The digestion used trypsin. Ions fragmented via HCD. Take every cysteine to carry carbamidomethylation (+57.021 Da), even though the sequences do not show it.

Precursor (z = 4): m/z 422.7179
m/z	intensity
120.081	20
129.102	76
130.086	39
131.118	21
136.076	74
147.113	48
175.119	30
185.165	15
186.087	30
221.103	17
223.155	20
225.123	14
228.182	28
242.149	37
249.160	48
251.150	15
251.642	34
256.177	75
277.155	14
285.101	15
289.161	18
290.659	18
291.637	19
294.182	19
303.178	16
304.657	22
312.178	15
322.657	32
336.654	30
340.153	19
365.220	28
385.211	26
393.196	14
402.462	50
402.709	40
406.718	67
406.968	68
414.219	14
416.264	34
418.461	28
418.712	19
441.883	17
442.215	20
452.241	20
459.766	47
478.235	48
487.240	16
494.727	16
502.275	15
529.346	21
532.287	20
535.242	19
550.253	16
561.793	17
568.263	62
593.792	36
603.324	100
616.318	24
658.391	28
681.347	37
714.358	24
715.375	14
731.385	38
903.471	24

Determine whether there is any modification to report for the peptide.
Yes, record oxidation on M2.

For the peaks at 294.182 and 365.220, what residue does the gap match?
The gap equals 71.038 and corresponds to alanine (A), which has a residue mass of 71.037.

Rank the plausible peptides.
* HM(ox)HIHISTVNHAFK (99%)

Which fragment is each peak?
y(1) = 147.113, y(2) = 294.182, y(3) = 365.220, y(4) = 502.275, y(4)(2+) = 251.642, y(5) = 616.318, y(6) = 715.375, y(8) = 903.471, y(8)(2+) = 452.241, y(10)(3+) = 385.211, b(2) = 285.101, b(4) = 535.242, b(5)(2+) = 336.654, b(6)(2+) = 393.196, b(8)(2+) = 487.240, b(10)(2+) = 593.792, b(11)(3+) = 441.883, y(1)-H2O = 129.102, y(1)-NH3 = 130.086, y(2)-NH3 = 277.155, b(2)-CH4SO = 221.103, b(8)-H2O(2+) = 478.235, precursor-CH4SO(4+) = 406.718, precursor-NH3(4+) = 418.461, F immonium = 120.081, precursor-CH4SO(4+)+i = 406.968, precursor-NH3(4+)+i = 418.712, b(11)(3+)+i = 442.215

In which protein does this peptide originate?
PR domain zinc finger protein 2 (PRDM2, Q13029), residues 378 to 391.

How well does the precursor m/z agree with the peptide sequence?
The expected m/z is 422.7176, making the error +0.7 ppm.

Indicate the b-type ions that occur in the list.
b2, b4, b5, b6, b8, b10 and b11.